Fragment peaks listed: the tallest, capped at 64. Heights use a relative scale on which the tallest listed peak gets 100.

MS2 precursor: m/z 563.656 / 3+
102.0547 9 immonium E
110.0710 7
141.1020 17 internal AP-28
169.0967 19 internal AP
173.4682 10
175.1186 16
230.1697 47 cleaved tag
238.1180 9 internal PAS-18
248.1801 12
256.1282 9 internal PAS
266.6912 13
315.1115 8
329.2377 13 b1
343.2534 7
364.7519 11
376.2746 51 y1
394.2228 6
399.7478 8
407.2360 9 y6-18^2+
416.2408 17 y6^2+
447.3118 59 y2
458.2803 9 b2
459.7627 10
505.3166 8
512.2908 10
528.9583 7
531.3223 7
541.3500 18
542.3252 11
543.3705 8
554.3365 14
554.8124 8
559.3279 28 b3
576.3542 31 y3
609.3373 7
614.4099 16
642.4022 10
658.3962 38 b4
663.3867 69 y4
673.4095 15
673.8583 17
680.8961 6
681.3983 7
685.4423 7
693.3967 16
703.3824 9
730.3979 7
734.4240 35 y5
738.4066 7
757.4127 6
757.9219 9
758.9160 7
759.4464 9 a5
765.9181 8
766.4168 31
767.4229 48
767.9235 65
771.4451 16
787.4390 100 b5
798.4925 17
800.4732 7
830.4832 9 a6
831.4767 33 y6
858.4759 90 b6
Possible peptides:
#1 [+229.1629]-VETVEAPASEAK[+229.1629] | 90%
Mods: a TMT 6/10/11-plex tag on the N-terminus and a TMT 6/10/11-plex tag on K12
Theoretical neutral mass: 1687.9398 Da
Species: Chaetomium thermophilum
Measured neutral mass: 1687.946 Da

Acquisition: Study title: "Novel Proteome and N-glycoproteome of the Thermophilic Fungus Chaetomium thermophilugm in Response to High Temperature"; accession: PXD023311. The specimen is from Thermochaetoides thermophila. Conditions of this sample: strain: CGMCC 3.17990; material: mycelium; medium: CCM medium; time: 3 days growth; temperature: 30, 50 and 55 °C mixed in one TMT set; fraction: 5. Proteins were proteolysed with trypsin. Which instrument and fragmentation? Q Exactive Plus and HCD.